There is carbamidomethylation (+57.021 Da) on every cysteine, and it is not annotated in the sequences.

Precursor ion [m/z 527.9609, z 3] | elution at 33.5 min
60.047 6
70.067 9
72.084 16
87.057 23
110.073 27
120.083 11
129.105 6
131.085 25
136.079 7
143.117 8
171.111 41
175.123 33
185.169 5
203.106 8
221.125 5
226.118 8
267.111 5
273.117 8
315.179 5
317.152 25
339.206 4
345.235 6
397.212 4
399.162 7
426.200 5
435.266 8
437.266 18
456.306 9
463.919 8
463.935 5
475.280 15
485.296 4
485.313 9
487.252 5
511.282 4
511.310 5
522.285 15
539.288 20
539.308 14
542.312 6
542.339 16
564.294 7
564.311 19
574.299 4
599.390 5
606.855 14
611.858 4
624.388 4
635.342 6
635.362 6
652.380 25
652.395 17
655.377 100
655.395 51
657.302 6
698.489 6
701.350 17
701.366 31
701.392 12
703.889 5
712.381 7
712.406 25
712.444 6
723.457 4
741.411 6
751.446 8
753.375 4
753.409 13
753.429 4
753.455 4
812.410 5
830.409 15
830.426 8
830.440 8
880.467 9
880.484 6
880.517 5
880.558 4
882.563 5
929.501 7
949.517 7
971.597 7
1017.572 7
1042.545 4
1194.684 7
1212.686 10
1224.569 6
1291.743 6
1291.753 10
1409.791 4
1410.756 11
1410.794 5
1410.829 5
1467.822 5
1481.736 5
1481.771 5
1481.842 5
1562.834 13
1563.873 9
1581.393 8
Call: SANPEGDIVLAALRR (probable)
PTMs: none | Chemical formula: C67H116N22O22 | Bonds covered: 5 of 14 | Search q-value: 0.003 | Order not shown by the fragments: S1-A2, G6-D7, I8-R15
Fragment matches: 70.067 imm(P), 273.117 b3, 456.306 y8^2+, 522.285 precursor-NH3^3+, 542.339 y10^2+, 606.855 y11^2+, 655.377 y12^2+, 703.889 y13-NH3^2+, 712.406 y13^2+, 1194.684 y11-H2O, 1212.686 y11, 1291.753 y12-H2O

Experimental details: Sample source (organism): Streptomyces globisporus. Experimental condition: material: mycelium; setting: rhizosphere isolate of wild medicinal plants; medium: ISP-4 broth; time: 3 days growth; extract: intracellular proteins, tryptic digest. Proteins were cut into peptides with trypsin. Recorded on TripleTOF 5600.